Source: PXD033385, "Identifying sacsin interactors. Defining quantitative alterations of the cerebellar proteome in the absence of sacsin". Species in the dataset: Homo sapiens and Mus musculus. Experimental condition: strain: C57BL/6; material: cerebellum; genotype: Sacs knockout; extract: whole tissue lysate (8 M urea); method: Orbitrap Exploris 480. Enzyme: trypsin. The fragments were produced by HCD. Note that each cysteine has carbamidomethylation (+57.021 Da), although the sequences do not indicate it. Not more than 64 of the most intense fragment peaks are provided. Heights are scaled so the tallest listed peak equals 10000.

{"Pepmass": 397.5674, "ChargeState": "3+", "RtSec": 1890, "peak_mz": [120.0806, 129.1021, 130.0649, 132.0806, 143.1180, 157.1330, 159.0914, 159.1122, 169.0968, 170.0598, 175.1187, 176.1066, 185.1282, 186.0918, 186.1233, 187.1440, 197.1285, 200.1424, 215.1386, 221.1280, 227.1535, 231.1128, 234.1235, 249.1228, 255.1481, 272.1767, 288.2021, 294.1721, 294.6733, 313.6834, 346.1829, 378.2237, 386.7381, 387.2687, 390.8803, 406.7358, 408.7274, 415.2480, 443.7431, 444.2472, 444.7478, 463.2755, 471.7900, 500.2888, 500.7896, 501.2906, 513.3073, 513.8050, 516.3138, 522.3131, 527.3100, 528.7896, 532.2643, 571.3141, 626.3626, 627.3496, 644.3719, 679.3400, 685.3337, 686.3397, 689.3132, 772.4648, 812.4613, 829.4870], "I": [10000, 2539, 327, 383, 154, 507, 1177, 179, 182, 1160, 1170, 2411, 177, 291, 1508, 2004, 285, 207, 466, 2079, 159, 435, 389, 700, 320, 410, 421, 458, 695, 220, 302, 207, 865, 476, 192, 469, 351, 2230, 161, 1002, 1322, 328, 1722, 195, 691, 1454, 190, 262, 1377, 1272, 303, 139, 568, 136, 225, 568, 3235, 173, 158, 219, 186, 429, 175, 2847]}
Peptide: FTLGKQEVIR
Estimated confidence: secure
Modified residues: none; Monoisotopic mass: 1189.6819 Da; Error: -1.3 ppm; Bond coverage: 9 of 9; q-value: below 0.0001; Taxon: Mus musculus; Measured neutral mass: 1189.680 Da; Stretches of unproven order: none
Fragment assignments:
120.08  immonium F
644.37  y(5)
829.49  y(7)
415.25  y(7)^2
221.13  a(2)
187.14  internal TL-CO
471.79  y(8)^2
186.12  internal GK
516.31  y(4)
522.31  y(9)^2
175.12  y(1)
386.74  y(6)^2
249.12  b(2)
627.35  y(5)-NH3
387.27  y(3)
406.74  y(7)-NH3^2
215.14  internal TL
231.11  b(2)-H2O
772.46  y(6)
288.20  y(2)
463.28  y(8)-NH3^2
197.13  internal TL-H2O
513.81  y(9)-NH3^2
626.36  y(5)-H2O
313.68  y(5)-H2O^2
378.22  y(6)-NH3^2
513.31  y(9)-H2O^2
812.46  y(7)-NH3